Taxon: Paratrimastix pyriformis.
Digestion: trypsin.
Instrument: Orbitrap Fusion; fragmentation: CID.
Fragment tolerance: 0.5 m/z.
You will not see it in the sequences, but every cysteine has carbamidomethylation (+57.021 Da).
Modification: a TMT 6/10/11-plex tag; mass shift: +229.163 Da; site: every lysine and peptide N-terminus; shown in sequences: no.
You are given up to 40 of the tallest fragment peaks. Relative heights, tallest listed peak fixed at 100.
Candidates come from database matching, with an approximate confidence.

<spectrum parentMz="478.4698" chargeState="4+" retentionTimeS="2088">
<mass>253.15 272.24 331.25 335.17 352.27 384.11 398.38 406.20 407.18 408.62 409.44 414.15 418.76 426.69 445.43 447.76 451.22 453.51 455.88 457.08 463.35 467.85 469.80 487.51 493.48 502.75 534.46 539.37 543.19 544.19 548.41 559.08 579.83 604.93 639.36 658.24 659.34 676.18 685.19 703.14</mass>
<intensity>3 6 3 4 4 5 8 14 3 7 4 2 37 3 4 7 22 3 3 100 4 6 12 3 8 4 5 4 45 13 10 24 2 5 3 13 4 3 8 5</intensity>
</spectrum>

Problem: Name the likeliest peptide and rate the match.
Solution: TPDDHYHLCHACR
Probability correct: 0.99
Also possible: none close

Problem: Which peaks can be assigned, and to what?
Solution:
- 331.25: b1
- 335.17: y2
- 398.38: b5++
- 406.20: y3
- 407.18: y3 isotope
- 408.62: y6++
- 418.76: y9+++
- 457.08: y10+++ or b9+++
- 543.19: y4 or b3
- 548.41: b7++
- 559.08: y8++
- 604.93: b8++
- 658.24: b4
- 659.34: b4 isotope
- 703.14: y5

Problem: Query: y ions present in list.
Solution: y2, y3, y5, y6, y8 and y9.

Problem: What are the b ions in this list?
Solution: b1, b4, b5, b7 and b8.

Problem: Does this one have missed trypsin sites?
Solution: There are none.